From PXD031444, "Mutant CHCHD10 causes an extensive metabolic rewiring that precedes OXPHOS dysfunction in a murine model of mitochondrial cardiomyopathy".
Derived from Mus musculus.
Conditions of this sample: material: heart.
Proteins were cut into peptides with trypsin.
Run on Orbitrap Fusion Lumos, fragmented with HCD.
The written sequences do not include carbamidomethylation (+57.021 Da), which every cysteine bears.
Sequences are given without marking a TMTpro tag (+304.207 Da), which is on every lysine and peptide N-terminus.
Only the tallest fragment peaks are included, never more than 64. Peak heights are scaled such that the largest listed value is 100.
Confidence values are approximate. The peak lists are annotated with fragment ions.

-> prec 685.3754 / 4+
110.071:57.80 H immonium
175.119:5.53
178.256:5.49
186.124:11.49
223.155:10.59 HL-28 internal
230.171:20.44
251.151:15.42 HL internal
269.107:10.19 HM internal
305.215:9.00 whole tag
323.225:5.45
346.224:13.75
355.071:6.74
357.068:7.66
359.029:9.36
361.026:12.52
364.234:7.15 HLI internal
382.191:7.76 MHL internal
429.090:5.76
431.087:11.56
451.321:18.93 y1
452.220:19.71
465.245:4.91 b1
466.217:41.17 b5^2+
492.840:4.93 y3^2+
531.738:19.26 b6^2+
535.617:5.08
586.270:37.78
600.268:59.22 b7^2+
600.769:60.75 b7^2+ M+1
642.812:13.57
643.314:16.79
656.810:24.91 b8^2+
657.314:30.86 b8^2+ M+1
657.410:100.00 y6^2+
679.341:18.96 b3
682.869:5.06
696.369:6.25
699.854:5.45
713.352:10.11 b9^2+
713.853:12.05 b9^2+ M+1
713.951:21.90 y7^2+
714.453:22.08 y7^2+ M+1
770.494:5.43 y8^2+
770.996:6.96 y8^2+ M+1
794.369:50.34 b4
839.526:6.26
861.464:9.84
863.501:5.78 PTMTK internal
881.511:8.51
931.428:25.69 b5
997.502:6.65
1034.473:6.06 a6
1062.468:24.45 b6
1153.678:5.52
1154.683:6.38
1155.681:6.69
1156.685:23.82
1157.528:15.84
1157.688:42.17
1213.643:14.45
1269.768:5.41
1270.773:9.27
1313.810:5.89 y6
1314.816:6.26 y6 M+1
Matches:
1) CVDDHMHLIPTMTKK, 0.90
Molecular formula: C101[13C]21H203N25[15N]6O32S3
Error: -6.4 ppm
Share of listed intensity explained: 65%
Cleavages seen: 10 of 14
Protein match: Protein FAM136A (Fam136a, Q9CR98)
Residues: 114-128
Species: Mus musculus
Observed mass: 2737.472 Da